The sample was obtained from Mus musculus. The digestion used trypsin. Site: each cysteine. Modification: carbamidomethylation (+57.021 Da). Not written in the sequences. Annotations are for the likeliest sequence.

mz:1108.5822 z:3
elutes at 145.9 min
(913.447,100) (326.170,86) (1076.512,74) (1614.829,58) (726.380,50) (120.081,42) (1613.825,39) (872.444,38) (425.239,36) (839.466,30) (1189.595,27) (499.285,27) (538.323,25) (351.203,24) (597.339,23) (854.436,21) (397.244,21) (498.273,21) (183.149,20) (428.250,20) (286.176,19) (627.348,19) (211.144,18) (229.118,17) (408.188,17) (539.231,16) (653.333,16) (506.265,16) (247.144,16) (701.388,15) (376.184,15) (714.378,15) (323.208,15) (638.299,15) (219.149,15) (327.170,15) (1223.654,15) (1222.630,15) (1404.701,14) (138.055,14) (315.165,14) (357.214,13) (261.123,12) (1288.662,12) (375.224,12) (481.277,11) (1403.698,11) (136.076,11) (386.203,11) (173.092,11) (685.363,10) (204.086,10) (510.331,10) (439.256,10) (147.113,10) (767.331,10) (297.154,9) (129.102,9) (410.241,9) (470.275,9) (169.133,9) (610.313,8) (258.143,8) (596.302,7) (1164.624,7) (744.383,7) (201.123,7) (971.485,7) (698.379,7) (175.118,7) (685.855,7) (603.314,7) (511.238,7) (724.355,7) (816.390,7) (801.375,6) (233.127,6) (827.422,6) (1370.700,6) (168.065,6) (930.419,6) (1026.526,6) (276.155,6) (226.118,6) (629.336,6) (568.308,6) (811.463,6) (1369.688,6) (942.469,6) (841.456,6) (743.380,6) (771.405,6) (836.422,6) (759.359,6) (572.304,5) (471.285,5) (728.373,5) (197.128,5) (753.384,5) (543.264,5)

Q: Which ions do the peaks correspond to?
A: y(1) +K (147.11) | y(2) +E (276.16) | y(3) +V (375.22) | y(4) +M (506.27) | y(5) +F (653.33) | y(5)++ (327.17) | y(6) +Y (816.39) | y(7) +P (913.45) | y(8) +Y (1076.51) | y(9) +L (1189.60) | y(10) +V (1288.66) | y(11) +D (1403.70) | y(13) +PL (1613.83) | b(2) +TA (173.09) | b(3) +I (286.18) | b(4) +A (357.21) | b(5) +A (428.25) | b(6) +A (499.29) | b(7) +Q (627.35) | b(8) +S (714.38) | b(9) +G (771.41) | b(10) +T (872.44) | b(12) +PG (1026.53) | y(1)-H2O (129.10) | y(2)-H2O (258.14) | y(25)-NH3++ (1404.70) | b(5)-H2O (410.24) | b(6)-H2O (481.28) | b(7)-NH3 (610.31) | b(9)-H2O (753.38) | b(10)-H2O (854.44) | int PV-CO (169.13) | int LP-CO (183.15) | int PV (197.13) | int VE-CO (201.12) | int LP (211.14) | int VF-CO (219.15) | int VE (229.12) | int YP-CO (233.13) | int VF (247.14) | int YP (261.12) | int PLD (326.17) | int PGPV (351.20) | int FVE (376.18) | int PYF (408.19) | int PLDV (425.24) | int VELP (439.26) | int PGPVF (498.27) | int PLDVL (538.32) | int PYFM (539.23) | int PVFVE (572.30) | int PGPVFV (597.34) | int PYFMV (638.30) | int PLDVLY (701.39) | Imm-F (120.08) | Imm-Y (136.08) | y(13) isotope (1614.83)

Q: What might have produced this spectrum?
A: TAIAAAQSGTPGPVFVELPLDVLYPYFMVEK
P(correct): 0.99

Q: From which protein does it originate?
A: 2-hydroxyacyl-CoA lyase 2 (Ilvbl, Q8BU33), residues 191 to 221.

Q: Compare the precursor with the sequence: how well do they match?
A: Calculated m/z: 1108.5806; error: +1.5 ppm.

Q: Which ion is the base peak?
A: m/z 913.447 is identified as y(7), representing the last 7 residues (PYFMVEK), charge 1+.